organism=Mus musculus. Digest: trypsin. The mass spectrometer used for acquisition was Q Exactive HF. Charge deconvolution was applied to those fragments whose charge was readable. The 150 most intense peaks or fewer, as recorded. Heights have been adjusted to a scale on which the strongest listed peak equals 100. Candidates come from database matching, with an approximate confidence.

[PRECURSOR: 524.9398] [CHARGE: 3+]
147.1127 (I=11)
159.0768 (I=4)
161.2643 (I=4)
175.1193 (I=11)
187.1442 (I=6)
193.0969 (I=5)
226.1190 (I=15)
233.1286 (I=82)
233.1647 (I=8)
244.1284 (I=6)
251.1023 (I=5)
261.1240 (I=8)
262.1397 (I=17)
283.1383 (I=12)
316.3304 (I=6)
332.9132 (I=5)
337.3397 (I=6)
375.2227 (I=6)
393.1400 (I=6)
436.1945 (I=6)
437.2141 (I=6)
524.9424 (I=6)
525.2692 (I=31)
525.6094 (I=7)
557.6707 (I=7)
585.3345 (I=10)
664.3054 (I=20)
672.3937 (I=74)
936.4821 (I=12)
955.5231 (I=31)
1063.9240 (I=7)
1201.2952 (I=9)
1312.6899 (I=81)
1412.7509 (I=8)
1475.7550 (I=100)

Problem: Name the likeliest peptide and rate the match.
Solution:
  PYGGDKPWPSLLDK (confident)

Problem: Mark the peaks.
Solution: 147.1127 -> y1, 233.1286 -> a2, 244.1284 -> y2-18, 261.1240 -> b2, 262.1397 -> y2, 375.2227 -> y3, 393.1400 -> internal-YGGD, 524.9424 -> prec^3+, 672.3937 -> y6, 955.5231 -> y8, 1312.6899 -> y12, 1475.7550 -> y13

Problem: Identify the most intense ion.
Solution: The peak at m/z 1475.7550 is y13: the last 13 residues (YGGDKPWPSLLDK), charge 1+.

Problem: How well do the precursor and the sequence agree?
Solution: Calculated m/z: 524.9401; error: -0.5 ppm.

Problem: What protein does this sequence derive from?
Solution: NF-kappa-B-activating protein (Nkap, Q9D0F4), residues 105 to 118.

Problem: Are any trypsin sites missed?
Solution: Zero.